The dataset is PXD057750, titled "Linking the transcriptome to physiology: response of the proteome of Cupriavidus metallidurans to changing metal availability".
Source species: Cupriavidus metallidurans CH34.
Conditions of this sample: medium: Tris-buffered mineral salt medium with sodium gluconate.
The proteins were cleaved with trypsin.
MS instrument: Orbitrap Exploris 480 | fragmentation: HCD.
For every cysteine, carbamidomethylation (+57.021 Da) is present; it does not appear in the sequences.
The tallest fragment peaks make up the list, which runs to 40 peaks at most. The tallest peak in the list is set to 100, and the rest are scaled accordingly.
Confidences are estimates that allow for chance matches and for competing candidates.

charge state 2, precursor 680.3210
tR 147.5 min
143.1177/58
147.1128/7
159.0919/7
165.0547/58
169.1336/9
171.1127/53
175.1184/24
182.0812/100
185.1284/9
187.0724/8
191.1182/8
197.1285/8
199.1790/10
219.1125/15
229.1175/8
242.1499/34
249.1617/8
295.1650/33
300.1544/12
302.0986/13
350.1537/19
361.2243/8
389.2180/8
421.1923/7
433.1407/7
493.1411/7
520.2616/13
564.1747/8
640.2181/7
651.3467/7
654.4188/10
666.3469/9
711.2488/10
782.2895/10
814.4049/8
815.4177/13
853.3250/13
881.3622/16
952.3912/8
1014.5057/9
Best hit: AVAFMMDDALLY
Assignment confidence: 0.99
Formula: C62H94N12O18S2
Calculated mass: 1358.6250 Da
Precursor mass error: +1.8 ppm
Bond coverage: 7 of 11
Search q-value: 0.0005
Protein: Glutamate and aspartate transporter subunit periplasmic-binding component of ABC superfamily (gltI, Q1LRE1)
Residues: 196-207
Species: Cupriavidus metallidurans
Observed mass: 1358.627 Da
Matched peaks: a_2 (143.12), b_2 (171.11), y_1 (182.08), int. AL (185.13), int. DA (187.07), int. AF-CO (191.12), int. AF (219.11), b_3 (242.15), y_2 (295.17), int. DAL (300.15), int. DDA (302.10), int. AFM (350.15), a_4 (361.22), b_4 (389.22), int. MDDA (433.14), int. MMDD (493.14), b_5 (520.26), b_9 (952.39)